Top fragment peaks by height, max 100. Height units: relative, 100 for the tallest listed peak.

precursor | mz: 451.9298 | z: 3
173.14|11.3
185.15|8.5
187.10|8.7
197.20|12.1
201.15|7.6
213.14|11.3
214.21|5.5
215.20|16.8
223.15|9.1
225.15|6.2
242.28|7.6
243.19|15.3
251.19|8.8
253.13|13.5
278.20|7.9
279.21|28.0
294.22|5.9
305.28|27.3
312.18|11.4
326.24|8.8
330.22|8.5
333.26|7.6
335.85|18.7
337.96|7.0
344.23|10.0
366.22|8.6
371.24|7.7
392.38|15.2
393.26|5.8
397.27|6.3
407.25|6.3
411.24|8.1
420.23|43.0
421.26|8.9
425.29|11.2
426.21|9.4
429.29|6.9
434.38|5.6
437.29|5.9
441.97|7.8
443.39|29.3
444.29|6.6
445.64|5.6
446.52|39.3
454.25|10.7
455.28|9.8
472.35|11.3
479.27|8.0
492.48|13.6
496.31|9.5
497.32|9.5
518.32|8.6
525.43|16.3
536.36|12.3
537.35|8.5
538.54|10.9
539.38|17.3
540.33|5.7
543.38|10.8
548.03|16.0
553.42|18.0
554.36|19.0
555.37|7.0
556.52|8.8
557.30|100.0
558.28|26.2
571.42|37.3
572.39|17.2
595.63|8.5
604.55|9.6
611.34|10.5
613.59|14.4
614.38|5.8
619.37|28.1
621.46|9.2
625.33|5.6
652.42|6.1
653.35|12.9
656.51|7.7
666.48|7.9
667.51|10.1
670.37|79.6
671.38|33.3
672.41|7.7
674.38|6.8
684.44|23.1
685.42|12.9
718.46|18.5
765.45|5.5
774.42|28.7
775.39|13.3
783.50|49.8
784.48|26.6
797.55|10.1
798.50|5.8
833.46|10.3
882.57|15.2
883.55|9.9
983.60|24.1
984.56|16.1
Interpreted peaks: 225.15 -> b2-NH3 | 242.28 -> b2 | 305.28 -> y3 | 335.85 -> y6++ | 371.24 -> b3 | 392.38 -> y7++ | 420.23 -> y4 | 421.26 -> y4 M+1 | 441.97 -> y8++ | 472.35 -> b4 | 492.48 -> y9++ | 525.43 -> b9++ | 543.38 -> a5 | 557.30 -> y5 | 558.28 -> y5 M+1 | 571.42 -> b5 | 572.39 -> b5 M+1 | 604.55 -> b11++ or y11-H2O++ | 613.59 -> y11++ | 652.42 -> y6-H2O | 666.48 -> b6-H2O | 670.37 -> y6 | 671.38 -> y6 M+1 | 684.44 -> b6 | 685.42 -> b6 M+1 | 765.45 -> y7-H2O | 783.50 -> y7 | 784.48 -> y7 M+1 | 797.55 -> b7 | 798.50 -> b7 M+1 | 882.57 -> y8 | 883.55 -> y8 M+1 | 983.60 -> y9 | 984.56 -> y9 M+1
Peptide: KLETVILHDGTK (99%)
Modified residues: none
Elemental formula: C60H104N16O19
Intensity explained: 49%
Observed mass: 1352.768 Da

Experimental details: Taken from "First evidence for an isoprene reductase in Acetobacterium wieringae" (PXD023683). Proteins were proteolysed with trypsin. The fragmentation method was HCD, and the measurements were made on Orbitrap Fusion Lumos. Fragment m/z values are accurate only to about 0.5.